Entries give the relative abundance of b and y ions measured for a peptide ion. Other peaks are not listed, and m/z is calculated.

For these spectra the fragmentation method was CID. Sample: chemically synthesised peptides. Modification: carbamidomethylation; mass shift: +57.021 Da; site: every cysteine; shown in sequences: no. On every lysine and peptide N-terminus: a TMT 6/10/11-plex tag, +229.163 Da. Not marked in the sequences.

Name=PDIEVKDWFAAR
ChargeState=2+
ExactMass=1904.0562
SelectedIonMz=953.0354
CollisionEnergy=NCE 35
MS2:
317.193 1 y3, 442.250 35 b2, 464.262 3 y4, 555.334 6 b3
570.855 1 b6(2+), 611.351 4 y8(2+), 628.369 14 b7(2+), 650.341 100 y5
675.872 1 y9(2+), 684.377 15 b4, 721.408 4 b8(2+), 732.414 49 y10(2+)
765.368 6 y6, 783.445 6 b5, 789.927 2 y11(2+), 794.942 6 b9(2+)
830.461 12 b10(2+), 865.980 16 b11(2+), 1122.626 7 y7, 1140.703 5 b6
1221.694 12 y8, 1255.730 79 b7, 1350.737 7 y9, 1441.809 2 b8
1463.821 21 y10, 1578.848 2 y11, 1588.878 1 b9, 1659.915 2 b10
1730.952 6 b11

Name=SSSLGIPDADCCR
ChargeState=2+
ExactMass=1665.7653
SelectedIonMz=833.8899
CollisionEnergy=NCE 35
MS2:
317.202 4 b1, 398.639 1 y6(2+), 404.234 6 b2, 447.166 1 y7(2+)
491.266 11 b3, 495.180 59 y3, 503.708 3 y8(2+), 532.218 3 y9(2+)
588.760 1 y10(2+), 604.350 15 b4, 610.207 6 y4, 632.276 2 y11(2+)
661.372 40 b5, 675.792 2 y12(2+), 681.244 100 y5, 774.456 95 b6
796.271 5 y6, 871.509 2 b7, 893.324 62 y7, 986.536 83 b8
1006.408 6 y8, 1057.573 3 b9, 1063.430 21 y9, 1172.600 43 b10
1176.514 7 y10, 1263.546 5 y11, 1332.630 4 b11, 1350.578 6 y12
1492.661 6 b12

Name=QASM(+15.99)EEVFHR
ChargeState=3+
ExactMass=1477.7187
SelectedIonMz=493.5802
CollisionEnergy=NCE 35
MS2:
156.593 2 y2(2+), 175.119 22 y1, 230.127 19 y3(2+), 279.661 6 y4(2+)
312.178 23 y2, 344.182 14 y5(2+), 358.229 8 b1, 408.704 15 y6(2+)
429.266 38 b2, 459.246 100 y3, 482.221 40 y7(2+), 516.298 90 b3
525.737 3 y8(2+), 558.315 68 y4, 561.256 8 y9(2+), 652.811 32 b9(2+)
663.333 44 b4, 687.357 38 y5, 792.376 20 b5, 816.400 34 y6
921.419 20 b6, 963.435 2 y7, 1020.487 9 b7, 1167.555 3 b8

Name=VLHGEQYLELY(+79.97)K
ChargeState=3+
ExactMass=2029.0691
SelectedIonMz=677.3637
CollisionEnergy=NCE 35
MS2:
290.194 1 b3(2+), 310.156 1 y2(2+), 318.705 2 b4(2+), 329.239 2 b1
366.698 7 y3(2+), 376.276 19 y1, 383.226 5 b5(2+), 431.220 3 y4(2+)
442.323 4 b2, 447.256 39 b6(2+), 487.762 5 y5(2+), 528.787 62 b7(2+)
569.293 3 y6(2+), 579.382 16 b3, 585.329 40 b8(2+), 619.305 41 y2
633.323 4 y7(2+), 636.403 8 b4, 649.851 100 b9(2+), 697.844 2 y8(2+)
706.393 23 b10(2+), 726.355 2 y9(2+), 732.389 34 y3, 765.446 8 b5
827.908 15 b11(2+), 861.432 5 y4, 893.504 6 b6, 974.516 14 y5
1056.568 5 b7, 1137.579 4 y6, 1169.652 7 b8, 1298.694 2 b9

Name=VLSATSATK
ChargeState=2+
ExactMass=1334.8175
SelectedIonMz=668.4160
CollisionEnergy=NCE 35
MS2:
318.200 2 y4(2+), 329.239 35 b1, 376.276 25 y1, 404.242 1 y6(2+)
442.323 23 b2, 447.758 4 y7(2+), 477.323 24 y2, 504.300 3 y8(2+)
529.355 20 b3, 548.361 16 y3, 600.392 19 b4, 635.393 100 y4
701.440 14 b5, 736.440 32 y5, 788.472 9 b6, 807.477 21 y6
859.509 10 b7, 894.509 46 y7, 960.556 10 b8, 1007.593 62 y8

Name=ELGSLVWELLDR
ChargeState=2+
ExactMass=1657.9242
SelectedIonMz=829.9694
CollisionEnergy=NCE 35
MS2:
290.146 2 y2, 359.213 52 b1, 403.230 5 y3, 416.222 2 y6(2+)
472.297 53 b2, 516.314 58 y4, 522.298 1 y8(2+), 529.318 63 b3
594.325 3 y10(2+), 616.350 52 b4, 645.357 13 y5, 650.867 3 y11(2+)
729.434 100 b5, 930.504 21 y7, 1014.582 23 b7, 1043.588 10 y8
1130.620 16 y9, 1143.625 59 b8, 1187.642 51 y10, 1256.709 15 b9
1300.726 47 y11, 1369.793 9 b10, 1484.820 61 b11

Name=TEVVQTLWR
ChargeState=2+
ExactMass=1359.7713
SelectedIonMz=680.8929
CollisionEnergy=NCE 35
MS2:
331.218 14 b1, 361.198 6 y2, 460.260 50 b2, 474.282 7 y3
559.329 36 b3, 575.330 10 y4, 658.397 100 b4, 703.389 18 y5
786.456 29 b5, 802.457 33 y6, 887.504 31 b6, 901.525 53 y7
1000.588 44 b7, 1030.568 33 y8, 1186.667 17 b8

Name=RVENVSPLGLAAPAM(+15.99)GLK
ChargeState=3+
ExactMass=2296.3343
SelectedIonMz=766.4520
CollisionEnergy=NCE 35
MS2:
376.276 6 y1, 431.257 20 y6(2+), 457.766 1 b6(2+), 466.775 5 y7(2+)
489.360 2 y2, 546.381 8 y3, 562.835 2 b8(2+), 591.346 8 b9(2+)
647.888 12 b10(2+), 683.406 32 b11(2+), 692.415 2 y12(2+), 693.417 4 y4
718.925 100 b12(2+), 802.970 5 b14(2+), 827.494 1 b5, 861.507 37 y6
876.487 5 b15(2+), 904.998 2 b16(2+), 914.526 2 b6, 932.544 7 y7
961.540 4 b17(2+), 1003.581 4 y8, 1124.662 1 b8, 1181.684 1 b9
1294.768 2 b10, 1365.805 3 b11, 1436.842 10 b12

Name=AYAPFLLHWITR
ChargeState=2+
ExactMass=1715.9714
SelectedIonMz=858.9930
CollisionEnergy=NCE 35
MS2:
276.167 2 y2, 301.207 17 b1, 389.251 2 y3, 413.240 1 y6(2+)
464.271 47 b2, 469.782 3 y7(2+), 535.308 45 b3, 543.316 5 y8(2+)
571.832 23 b8(2+), 575.330 10 y4, 591.843 7 y9(2+), 627.361 5 y10(2+)
632.361 5 b4, 664.871 19 b9(2+), 708.893 10 y11(2+), 712.389 24 y5
721.413 15 b10(2+), 771.937 14 b11(2+), 779.429 18 b5, 825.473 34 y6
892.513 23 b6, 938.557 12 y7, 1005.597 36 b7, 1085.625 7 y8
1142.656 9 b8, 1182.678 100 y9, 1253.715 24 y10, 1328.735 5 b9
1416.779 28 y11, 1441.819 2 b10, 1542.867 5 b11

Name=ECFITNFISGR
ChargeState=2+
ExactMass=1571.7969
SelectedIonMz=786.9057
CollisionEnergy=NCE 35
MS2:
319.172 11 y3, 359.213 44 b1, 432.257 17 y4, 519.243 56 b2
579.325 22 y5, 666.312 94 b3, 693.368 28 y6, 779.396 56 b4
794.416 39 y7, 880.444 33 b5, 907.500 44 y8, 994.487 78 b6
1054.568 56 y9, 1141.555 83 b7, 1214.599 100 y10, 1254.639 44 b8
1341.671 11 b9, 1398.693 11 b10

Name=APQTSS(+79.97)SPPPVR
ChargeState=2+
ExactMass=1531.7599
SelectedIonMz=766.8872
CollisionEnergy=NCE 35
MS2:
274.187 2 y2, 301.207 42 b1, 326.692 1 y6(2+), 371.240 3 y3
398.260 2 b2, 410.192 1 y7(2+), 468.293 20 y4, 504.232 7 y9(2+)
526.319 12 b3, 565.346 100 y5, 568.261 8 y10(2+), 616.787 12 y11(2+)
627.366 15 b4, 652.378 100 y6, 714.398 21 b5, 819.376 6 y7
881.397 4 b6, 906.408 5 y8, 968.429 3 b7, 1007.456 6 y9
1065.482 14 b8, 1135.514 24 y10, 1232.567 39 y11, 1259.587 2 b10
1358.656 17 b11

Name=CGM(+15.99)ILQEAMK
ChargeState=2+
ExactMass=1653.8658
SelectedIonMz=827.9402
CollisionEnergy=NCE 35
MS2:
376.276 69 y1, 390.201 25 b1, 447.222 16 b2, 507.316 49 y2
531.315 4 y7(2+), 578.353 100 y3, 594.258 25 b3, 633.343 2 y9(2+)
707.396 82 y4, 820.426 17 b5, 835.455 29 y5, 948.539 93 y6
1061.623 24 y7, 1077.527 54 b7, 1148.564 24 b8, 1208.658 5 y8
1265.679 17 y9, 1279.605 27 b9

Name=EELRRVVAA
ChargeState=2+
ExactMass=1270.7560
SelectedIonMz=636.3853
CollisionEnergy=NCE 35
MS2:
359.213 11 b1, 379.224 1 b4(2+), 392.761 5 y7(2+), 457.283 29 y8(2+)
488.255 19 b2, 506.809 6 b6(2+), 515.330 11 y5, 556.343 19 b7(2+)
591.861 48 b8(2+), 601.339 100 b3, 671.431 2 y6, 757.441 5 b4
784.515 17 y7, 913.558 9 y8

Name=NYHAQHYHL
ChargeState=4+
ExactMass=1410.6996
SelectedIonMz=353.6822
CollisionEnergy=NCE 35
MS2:
132.102 11 y1, 269.161 4 y2, 285.145 5 y4(2+), 302.484 12 y7(3+)
322.671 21 b3(2+), 327.502 21 b6(3+), 344.213 33 b1, 358.190 5 b4(2+)
381.856 2 b7(3+), 384.693 32 y6(2+), 422.219 22 b5(2+), 427.542 100 b8(3+)
432.224 17 y3, 453.222 16 y7(2+), 490.749 24 b6(2+), 507.276 19 b2
569.283 6 y4, 572.280 39 b7(2+), 644.335 1 b3, 715.372 1 b4